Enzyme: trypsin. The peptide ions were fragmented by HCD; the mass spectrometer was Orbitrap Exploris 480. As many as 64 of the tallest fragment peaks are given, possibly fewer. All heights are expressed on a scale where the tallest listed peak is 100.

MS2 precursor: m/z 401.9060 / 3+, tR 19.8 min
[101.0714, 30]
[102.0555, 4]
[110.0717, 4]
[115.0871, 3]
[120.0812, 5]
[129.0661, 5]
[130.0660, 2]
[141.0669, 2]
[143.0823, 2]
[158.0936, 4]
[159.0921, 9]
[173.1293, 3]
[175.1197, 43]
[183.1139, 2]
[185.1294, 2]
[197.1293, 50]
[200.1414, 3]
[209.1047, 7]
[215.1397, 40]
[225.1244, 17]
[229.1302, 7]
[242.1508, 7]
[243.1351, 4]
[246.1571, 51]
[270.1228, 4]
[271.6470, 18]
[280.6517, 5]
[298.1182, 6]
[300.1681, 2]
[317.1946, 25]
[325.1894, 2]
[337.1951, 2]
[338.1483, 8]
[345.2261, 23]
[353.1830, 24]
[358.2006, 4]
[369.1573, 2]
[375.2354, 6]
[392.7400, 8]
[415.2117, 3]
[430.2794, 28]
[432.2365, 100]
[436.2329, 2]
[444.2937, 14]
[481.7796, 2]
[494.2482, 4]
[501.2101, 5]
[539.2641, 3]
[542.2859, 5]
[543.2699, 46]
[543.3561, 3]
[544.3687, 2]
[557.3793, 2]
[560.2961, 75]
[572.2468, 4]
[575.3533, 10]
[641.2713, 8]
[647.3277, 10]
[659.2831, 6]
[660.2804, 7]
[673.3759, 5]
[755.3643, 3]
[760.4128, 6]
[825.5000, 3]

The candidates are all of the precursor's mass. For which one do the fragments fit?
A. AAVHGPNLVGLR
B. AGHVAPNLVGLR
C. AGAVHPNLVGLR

Answer: A (AAVHGPNLVGLR). Matched b and y ions per candidate: 11 for A, 8 for B and 8 for C.

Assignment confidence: secure, 99%
Assigned peaks: imm. H = 110.0717, a2 = 115.0871, b2 = 143.0823, y1-NH3 = 158.0936, y1 = 175.1197, b3 = 242.1508, y3 = 345.2261, b5 = 436.2329, y4 = 444.2937, y9^2+ = 481.7796, y5 = 557.3793, b7 = 647.3277, b8 = 760.4128, y8 = 825.5000